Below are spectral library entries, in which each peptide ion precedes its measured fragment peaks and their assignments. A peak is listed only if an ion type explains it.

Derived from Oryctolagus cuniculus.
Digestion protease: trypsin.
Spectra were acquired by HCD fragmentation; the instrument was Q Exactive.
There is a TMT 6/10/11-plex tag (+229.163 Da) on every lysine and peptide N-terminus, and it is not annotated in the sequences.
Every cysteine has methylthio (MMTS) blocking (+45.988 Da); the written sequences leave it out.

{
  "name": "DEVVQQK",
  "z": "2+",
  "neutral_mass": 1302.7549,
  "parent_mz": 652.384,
  "peaks": [[230.170,999,"tag ion"],[345.197,479,"b1"],[376.275,388,"y1"],[446.245,328,"a2"],[474.239,711,"b2"],[487.307,78,"y2-NH3"],[504.334,338,"y2"],[545.313,245,"a3"],[573.308,564,"b3"],[632.392,341,"y3"],[643.868,156,"precursor-NH3^2+"],[644.380,117,"a4"],[672.378,443,"b4"],[731.460,317,"y4"],[800.436,172,"b5"]]
}
Conf.: secure